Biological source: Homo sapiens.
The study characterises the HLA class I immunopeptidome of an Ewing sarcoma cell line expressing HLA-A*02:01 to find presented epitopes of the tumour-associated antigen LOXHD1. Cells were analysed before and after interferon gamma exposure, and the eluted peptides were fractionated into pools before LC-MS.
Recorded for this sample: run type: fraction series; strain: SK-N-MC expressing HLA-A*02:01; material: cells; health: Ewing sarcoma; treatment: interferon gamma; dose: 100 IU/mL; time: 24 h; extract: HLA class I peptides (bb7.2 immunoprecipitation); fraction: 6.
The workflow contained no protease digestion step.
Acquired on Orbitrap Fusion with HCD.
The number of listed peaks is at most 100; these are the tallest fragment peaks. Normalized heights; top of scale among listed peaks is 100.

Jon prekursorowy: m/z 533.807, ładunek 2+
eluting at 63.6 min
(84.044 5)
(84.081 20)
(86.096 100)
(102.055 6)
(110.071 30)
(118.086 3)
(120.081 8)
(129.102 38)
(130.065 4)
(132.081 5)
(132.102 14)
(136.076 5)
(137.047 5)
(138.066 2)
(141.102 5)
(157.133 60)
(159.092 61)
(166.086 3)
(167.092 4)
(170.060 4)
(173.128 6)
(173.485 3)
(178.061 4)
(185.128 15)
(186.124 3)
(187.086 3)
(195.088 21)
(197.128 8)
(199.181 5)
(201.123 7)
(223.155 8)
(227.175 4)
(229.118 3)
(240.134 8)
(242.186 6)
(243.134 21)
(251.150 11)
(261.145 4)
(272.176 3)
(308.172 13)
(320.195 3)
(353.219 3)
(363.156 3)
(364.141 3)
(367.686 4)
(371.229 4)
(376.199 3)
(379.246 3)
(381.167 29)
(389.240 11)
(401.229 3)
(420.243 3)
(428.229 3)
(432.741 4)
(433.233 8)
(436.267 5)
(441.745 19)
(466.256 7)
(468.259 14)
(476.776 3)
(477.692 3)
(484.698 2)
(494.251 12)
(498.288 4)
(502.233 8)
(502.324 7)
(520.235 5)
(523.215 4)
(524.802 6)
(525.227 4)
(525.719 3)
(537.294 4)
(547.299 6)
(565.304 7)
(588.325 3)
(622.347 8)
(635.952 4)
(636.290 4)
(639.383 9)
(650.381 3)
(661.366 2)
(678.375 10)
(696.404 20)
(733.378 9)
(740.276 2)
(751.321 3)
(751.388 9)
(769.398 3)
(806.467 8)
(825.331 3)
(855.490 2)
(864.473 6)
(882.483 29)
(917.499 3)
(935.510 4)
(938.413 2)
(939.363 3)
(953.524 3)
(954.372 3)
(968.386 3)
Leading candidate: ALWGHLKEL
Reliability: firm, 99%
Also possible: none close
PTMs: none | Molecular formula: C51H79N13O12 | Explained intensity: 69% | From protein: Nuclear pore complex protein Nup98-Nup96 (NUP98, P52948) | Residues: 1278-1286 | Species: Homo sapiens | Precursor neutral mass: 1065.599 Da | Order not shown by the fragments: none
Fragment assignments: 132.102 (y1 +L) | 261.145 (y2 +E) | 389.240 (y3 +K) | 502.324 (y4 +L) | 639.383 (y5 +H) | 320.195 (y5^2) | 696.404 (y6 +G) | 882.483 (y7 +W) | 441.745 (y7^2) | 498.288 (y8^2 +L) | 185.128 (b2 +AL) | 428.229 (b4 +WG) | 678.375 (b6 +HL) | 806.467 (b7 +K) | 935.510 (b8 +E) | 468.259 (b8^2) | 243.134 (y2-H2O) | 371.229 (y3-H2O) | 864.473 (y7-H2O) | 432.741 (y7-H2O^2) | 433.233 (y7-NH3^2) | 917.499 (b8-H2O) | 157.133 (a2) | 650.381 (a6) | 524.802 (precursor-H2O^2) | 167.092 (int(GH-CO)) | 195.088 (int(GH)) | 223.155 (int(HL-CO)) | 242.186 (int(LK)) | 251.150 (int(HL)) | 308.172 (int(GHL)) | 379.246 (int(HLK)) | 381.167 (int(WGH)) | 436.267 (int(GHLK)) | 494.251 (int(LWGH)) | 84.044 (imm E-H2O) | 84.081 (imm K-NH3) | 86.096 (imm L/I) | 102.055 (imm E) | 110.071 (imm H) | 159.092 (imm W)